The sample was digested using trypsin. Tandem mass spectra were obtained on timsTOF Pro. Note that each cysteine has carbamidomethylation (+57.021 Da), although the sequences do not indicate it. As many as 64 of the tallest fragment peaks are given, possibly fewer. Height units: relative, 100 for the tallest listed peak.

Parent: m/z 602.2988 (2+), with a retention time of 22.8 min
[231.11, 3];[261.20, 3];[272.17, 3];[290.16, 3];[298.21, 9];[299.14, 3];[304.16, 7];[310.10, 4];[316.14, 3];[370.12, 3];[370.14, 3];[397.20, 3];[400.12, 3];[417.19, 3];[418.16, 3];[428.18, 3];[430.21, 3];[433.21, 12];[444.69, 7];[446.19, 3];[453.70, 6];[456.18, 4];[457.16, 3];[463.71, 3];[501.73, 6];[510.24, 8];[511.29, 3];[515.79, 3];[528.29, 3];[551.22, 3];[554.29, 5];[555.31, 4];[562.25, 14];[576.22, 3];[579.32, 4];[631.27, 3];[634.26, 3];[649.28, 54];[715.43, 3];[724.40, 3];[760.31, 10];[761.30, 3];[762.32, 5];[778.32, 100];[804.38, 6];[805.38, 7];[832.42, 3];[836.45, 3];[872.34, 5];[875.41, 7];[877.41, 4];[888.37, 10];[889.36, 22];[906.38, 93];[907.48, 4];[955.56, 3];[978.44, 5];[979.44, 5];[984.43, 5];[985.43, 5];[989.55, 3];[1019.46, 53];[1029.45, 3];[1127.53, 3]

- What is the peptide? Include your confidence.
  ALLQESEEER
Conf.: 0.99

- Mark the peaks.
  298.21 -> b3 | 304.16 -> y2 | 316.14 -> y5-H2O++ | 433.21 -> y3 | 444.69 -> y7-H2O++ | 453.70 -> y7++ | 501.73 -> y8-NH3++ | 510.24 -> y8++ | 555.31 -> b5 | 562.25 -> y4 | 631.27 -> y5-H2O | 649.28 -> y5 | 760.31 -> y6-H2O | 761.30 -> y6-NH3 | 778.32 -> y6 | 888.37 -> y7-H2O | 889.36 -> y7-NH3 | 906.38 -> y7 | 1019.46 -> y8

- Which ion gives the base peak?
  m/z 778.32 is identified as y6, representing the last 6 residues (ESEEER), charge 1+.

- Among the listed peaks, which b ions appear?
  b3 and b5.

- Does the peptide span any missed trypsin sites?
  The peptide contains none.